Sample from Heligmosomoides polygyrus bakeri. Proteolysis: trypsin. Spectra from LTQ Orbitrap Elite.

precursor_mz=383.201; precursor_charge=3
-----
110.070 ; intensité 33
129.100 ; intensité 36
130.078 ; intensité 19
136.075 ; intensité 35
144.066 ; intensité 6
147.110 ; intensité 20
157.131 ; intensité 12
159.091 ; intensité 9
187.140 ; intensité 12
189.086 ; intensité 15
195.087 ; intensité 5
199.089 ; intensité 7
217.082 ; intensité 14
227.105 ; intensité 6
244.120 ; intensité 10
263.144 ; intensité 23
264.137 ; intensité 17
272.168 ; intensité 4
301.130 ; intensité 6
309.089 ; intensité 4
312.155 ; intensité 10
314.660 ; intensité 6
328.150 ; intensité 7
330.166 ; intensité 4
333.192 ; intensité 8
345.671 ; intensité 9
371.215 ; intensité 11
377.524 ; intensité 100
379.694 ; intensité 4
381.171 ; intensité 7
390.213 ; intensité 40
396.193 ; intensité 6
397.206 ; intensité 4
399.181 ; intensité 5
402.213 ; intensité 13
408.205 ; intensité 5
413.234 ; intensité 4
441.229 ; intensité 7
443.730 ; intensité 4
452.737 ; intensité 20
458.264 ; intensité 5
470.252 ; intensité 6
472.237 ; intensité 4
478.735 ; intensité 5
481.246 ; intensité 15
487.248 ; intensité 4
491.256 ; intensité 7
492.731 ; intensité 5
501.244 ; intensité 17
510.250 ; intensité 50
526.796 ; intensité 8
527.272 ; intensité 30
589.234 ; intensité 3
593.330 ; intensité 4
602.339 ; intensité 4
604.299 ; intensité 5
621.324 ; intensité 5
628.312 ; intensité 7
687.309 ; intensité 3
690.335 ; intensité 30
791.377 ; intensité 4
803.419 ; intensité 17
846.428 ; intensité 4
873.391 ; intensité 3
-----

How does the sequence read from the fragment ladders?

For the precursor at m/z 383.201 in charge state 3+, the neutral mass is 1146.581 Da.

y ladder (C-terminus first), start = water + proton (19.018):
y1 147.110: +128.092 = K
y2 333.192: +186.082 = W
y3 390.213: +57.021 = G
y4 527.272: +137.059 = H
y5 690.335: +163.063 = Y
y6 803.419: +113.084 = L/I
Final y -> MH+: 344.17 = a stretch that the mass alone does not identify

With a proton (1.007) as the starting point, the b ladder from the N-terminus reads:
b? 458.264: +457.257 = a stretch that the mass alone does not identify
b? 621.324: +163.060 = Y

From these steps alone: (344.17 Da)LYHGWK. Any L could be I.

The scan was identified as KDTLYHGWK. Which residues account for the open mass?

344.17: KDT, 344.170 by calculation
Peptide mass: 1146.582 Da (calculated).

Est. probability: 99%
Peak identities:
110.070  Imm-H
136.075  Imm-Y
147.110  y1
159.091  Imm-W
189.086  internal DT-CO
195.087  internal HG
217.082  internal DT
227.105  b2-NH3
264.137  y4++
301.130  internal YH
312.155  internal DTL-H2O
328.150  b3-NH3
330.166  internal DTL
333.192  y2
345.671  y5++
377.524  precursor-NH3+++
379.694  b6++
390.213  y3
402.213  y6++
408.205  b7++
441.229  b4-NH3
443.730  y7-H2O++
452.737  y7++
458.264  b4
492.731  b8-NH3++
501.244  b8++
510.250  y8++
527.272  y4
593.330  a5
604.299  b5-NH3
621.324  b5
690.335  y5
803.419  y6